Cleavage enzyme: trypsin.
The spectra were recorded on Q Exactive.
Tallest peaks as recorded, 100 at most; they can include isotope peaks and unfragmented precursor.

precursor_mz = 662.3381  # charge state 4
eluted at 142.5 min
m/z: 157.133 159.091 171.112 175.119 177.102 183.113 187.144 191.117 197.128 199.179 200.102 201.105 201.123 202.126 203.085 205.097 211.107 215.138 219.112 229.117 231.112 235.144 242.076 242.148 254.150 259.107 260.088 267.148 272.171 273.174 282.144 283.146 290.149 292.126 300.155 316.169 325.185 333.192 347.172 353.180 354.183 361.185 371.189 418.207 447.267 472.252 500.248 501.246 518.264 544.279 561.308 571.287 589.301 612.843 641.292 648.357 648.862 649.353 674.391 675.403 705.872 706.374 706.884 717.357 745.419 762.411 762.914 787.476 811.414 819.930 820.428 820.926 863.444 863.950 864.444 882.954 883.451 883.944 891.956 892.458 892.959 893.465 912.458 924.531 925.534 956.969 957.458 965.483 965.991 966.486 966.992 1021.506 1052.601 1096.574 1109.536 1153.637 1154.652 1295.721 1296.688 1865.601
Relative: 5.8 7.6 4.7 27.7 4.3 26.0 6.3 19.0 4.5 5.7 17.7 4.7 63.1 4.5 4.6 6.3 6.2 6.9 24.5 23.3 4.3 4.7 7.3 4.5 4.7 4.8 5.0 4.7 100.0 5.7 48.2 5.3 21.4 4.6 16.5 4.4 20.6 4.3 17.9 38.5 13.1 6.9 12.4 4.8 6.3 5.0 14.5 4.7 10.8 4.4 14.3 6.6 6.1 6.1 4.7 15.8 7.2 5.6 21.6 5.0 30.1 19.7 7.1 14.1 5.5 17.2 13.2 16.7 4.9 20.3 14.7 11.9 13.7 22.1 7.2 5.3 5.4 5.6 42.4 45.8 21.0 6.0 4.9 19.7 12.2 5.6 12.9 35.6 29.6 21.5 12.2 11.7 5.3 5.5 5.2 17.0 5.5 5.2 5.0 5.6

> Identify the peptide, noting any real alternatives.
EVAAFAQFGSDLDAATQHLLNRGSK
Certainty: 99%

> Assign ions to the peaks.
  171.11 int. VA
  177.10 int. FG-CO
  191.12 int. AF-CO
  200.10 int. AQ
  201.11 int. AQ iso1
  201.12 a2
  202.13 a2 iso1
  205.10 int. FG
  211.11 b2-H2O
  219.11 int. AF
  229.12 b2
  242.08 int. GSD-H2O
  242.15 int. VAA
  260.09 int. GSD
  282.14 b3-H2O
  283.15 b3-H2O iso1
  290.15 int. AAF
  292.13 int. FGS
  300.16 b3
  347.17 int. FAQ
  353.18 b4-H2O
  354.18 b4-H2O iso1
  361.19 int. AAFA
  371.19 b4
  418.21 int. AFAQ
  447.27 y4
  500.25 b5-H2O
  518.26 b5
  544.28 y5-NH3
  561.31 y5
  571.29 b6-H2O
  589.30 b6
  612.84 y11 2+
  648.36 y12 2+
  648.86 y12 2+ iso1
  674.39 y6
  705.87 y13 2+
  706.37 y13 2+ iso1
  717.36 b7
  762.41 y14 2+
  762.91 y14 2+ iso1
  787.48 y7
  811.41 y15-NH3 2+
  819.93 y15 2+
  820.43 y15 2+ iso1
  820.93 y15 2+ iso2
  863.44 y16 2+
  863.95 y16 2+ iso1
  864.44 y16 2+ iso2
  882.95 y17-H2O 2+
  883.45 y17-H2O 2+ iso1
  891.96 y17 2+
  892.46 y17 2+ iso1
  892.96 y17 2+ iso2
  893.47 y17 2+ iso3
  924.53 y8
  925.53 y8 iso1
  956.97 y18-NH3 2+
  965.48 y18 2+
  965.99 y18 2+ iso1
  966.49 y18 2+ iso2
  966.99 y18 2+ iso3
  1052.60 y9
  1153.64 y10
  1295.72 y12

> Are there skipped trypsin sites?
1 skipped, after R22.